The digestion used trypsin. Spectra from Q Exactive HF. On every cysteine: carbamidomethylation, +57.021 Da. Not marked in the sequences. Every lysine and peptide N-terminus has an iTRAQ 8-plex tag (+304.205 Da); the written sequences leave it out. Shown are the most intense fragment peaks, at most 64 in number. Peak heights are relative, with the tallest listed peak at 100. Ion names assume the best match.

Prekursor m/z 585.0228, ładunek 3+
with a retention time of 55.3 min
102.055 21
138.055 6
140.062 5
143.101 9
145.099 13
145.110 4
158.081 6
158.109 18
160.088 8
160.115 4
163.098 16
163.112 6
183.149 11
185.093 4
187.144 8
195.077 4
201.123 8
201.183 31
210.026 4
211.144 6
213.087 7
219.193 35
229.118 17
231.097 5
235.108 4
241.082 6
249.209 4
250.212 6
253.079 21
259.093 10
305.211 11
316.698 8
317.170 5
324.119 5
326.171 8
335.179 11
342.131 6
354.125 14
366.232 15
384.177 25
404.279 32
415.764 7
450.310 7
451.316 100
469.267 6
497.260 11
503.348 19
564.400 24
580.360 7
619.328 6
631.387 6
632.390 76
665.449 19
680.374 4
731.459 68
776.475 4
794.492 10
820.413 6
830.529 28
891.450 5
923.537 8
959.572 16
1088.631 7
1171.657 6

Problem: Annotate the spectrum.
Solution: 102.055 imm E; 201.123 internal VE-CO; 213.087 internal ET-H2O; 229.118 internal VE; 231.097 internal ET; 241.082 internal EE-H2O; 259.093 internal EE; 305.211 intact tag; 404.279 b1; 451.316 y1; 503.348 b2; 564.400 y2; 632.390 b3; 665.449 y3; 731.459 b4; 776.475 y4-H2O; 794.492 y4; 830.529 b5; 923.537 y5; 959.572 b6; 1171.657 b8-H2O

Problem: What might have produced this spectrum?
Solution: VVEVVEETLK
Confidence: 0.99
Other candidates: none

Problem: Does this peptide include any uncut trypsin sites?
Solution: None.